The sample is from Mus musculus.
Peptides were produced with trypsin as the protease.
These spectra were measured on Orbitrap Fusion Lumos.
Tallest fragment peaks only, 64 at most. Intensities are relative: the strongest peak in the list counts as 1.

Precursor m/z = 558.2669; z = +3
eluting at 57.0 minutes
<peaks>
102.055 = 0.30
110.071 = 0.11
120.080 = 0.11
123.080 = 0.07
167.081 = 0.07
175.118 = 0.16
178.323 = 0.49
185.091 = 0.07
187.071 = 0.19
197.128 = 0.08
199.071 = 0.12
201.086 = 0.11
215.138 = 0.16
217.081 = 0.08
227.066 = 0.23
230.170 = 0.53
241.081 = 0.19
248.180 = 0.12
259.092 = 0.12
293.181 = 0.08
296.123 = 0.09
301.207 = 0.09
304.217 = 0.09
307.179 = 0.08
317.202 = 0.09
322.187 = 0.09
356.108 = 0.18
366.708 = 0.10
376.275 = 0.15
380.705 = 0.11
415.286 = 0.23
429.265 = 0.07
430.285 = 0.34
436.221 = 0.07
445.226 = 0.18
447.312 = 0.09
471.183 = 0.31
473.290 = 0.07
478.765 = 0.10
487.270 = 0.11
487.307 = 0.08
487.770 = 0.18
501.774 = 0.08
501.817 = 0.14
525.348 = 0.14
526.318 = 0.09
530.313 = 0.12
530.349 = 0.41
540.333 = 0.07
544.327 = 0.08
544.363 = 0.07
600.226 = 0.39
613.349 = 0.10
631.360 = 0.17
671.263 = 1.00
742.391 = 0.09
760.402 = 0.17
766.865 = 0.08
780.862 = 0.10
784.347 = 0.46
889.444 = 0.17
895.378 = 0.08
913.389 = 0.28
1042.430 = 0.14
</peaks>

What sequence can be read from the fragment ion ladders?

Converting the precursor at m/z 558.2669 (3+) to neutral mass gives 1671.779 Da.

For the y series, read from the C-terminus and start from water plus a proton (19.018):
y1 175.118: +156.100 = R
y2 322.187: +147.069 = F
y3 471.183: +148.996 = C(+45.99)
y4 600.226: +129.043 = E
y5 671.263: +71.037 = A
y6 784.347: +113.084 = L/I
y7 913.389: +129.042 = E
y8 1042.430: +129.041 = E
Subtract the last y ion from the whole peptide (MH+): 630.36 = a gap that this step does not resolve

b series, N-terminal residue first, counted from a proton (1.007):
b2 415.286: +414.279 = possibly G + K(+229.16) (order not shown)
b4 631.360: +216.074 = possibly D + T, or E + S (order not shown)
b5 760.402: +129.042 = E
b6 889.444: +129.042 = E

Together the steps give {414.279}{216.074}EELAEC(mmts)FR, with each open stretch written as its mass. L is written for L/I.

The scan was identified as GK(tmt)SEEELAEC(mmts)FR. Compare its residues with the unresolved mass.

414.279: GK(tmt), 414.279 by calculation
216.074: SE, 216.075 by calculation
Whole peptide: calculated 1671.780 Da, measured 1671.779.

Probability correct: 98%
Fragment matches:
m/z 175.118: y1
m/z 322.187: y2
m/z 471.183: y3
m/z 600.226: y4
m/z 671.263: y5
m/z 784.347: y6
m/z 913.389: y7
m/z 1042.430: y8
m/z 415.286: b2
m/z 631.360: b4
m/z 760.402: b5
m/z 380.705: b5++
m/z 889.444: b6
m/z 445.226: b6++
m/z 895.378: y7-H2O
m/z 613.349: b4-H2O
m/z 307.179: b4-H2O++
m/z 742.391: b5-H2O
m/z 436.221: b6-H2O++
m/z 199.071: SE-H2O internal
m/z 201.086: AE internal
m/z 217.081: SE internal
m/z 241.081: EE-H2O internal
m/z 259.092: EE internal
m/z 102.055: imm E
m/z 120.080: imm F
m/z 230.170: tag ion